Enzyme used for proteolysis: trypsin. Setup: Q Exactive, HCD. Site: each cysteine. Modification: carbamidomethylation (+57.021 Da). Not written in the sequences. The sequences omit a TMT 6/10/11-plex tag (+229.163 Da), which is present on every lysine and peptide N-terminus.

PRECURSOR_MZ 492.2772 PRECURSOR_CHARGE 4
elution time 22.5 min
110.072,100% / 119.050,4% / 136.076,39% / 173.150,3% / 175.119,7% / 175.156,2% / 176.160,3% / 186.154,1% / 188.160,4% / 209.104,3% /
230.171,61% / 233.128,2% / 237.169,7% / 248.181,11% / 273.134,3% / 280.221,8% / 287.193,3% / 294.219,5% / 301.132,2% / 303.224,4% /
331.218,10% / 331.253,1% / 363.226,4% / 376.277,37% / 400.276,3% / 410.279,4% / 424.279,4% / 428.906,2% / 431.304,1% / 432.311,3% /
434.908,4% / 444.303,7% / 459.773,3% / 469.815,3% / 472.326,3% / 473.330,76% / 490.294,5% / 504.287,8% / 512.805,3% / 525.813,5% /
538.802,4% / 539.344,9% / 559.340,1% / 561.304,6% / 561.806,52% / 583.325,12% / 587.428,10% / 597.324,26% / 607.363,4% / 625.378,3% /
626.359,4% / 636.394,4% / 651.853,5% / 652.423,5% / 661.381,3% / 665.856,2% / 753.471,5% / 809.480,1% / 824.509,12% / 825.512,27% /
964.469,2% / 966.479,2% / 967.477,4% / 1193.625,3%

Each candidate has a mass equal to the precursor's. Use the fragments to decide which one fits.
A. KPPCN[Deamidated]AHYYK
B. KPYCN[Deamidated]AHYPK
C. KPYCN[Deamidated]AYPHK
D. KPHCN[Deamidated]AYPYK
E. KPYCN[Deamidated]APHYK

The answer is KPYCN[Deamidated]AHYPK, option B. Ion types: b and y; matched: 4 for A, 11 for B, 8 for C, 6 for D and 9 for E.

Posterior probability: 99%
What each peak is: 110.072 -> imm(H) | 136.076 -> imm(Y) | 209.104 -> int. AH | 230.171 -> cleaved tag | 237.169 -> y2++ | 273.134 -> int. HY-CO | 294.219 -> b1++ | 301.132 -> int. HY | 376.277 -> y1+ | 424.279 -> b3++ | 473.330 -> y2+ | 504.287 -> b4++ | 561.806 -> b5++ | 587.428 -> b1+ | 597.324 -> b6++ | 636.394 -> y3+ | 665.856 -> b7++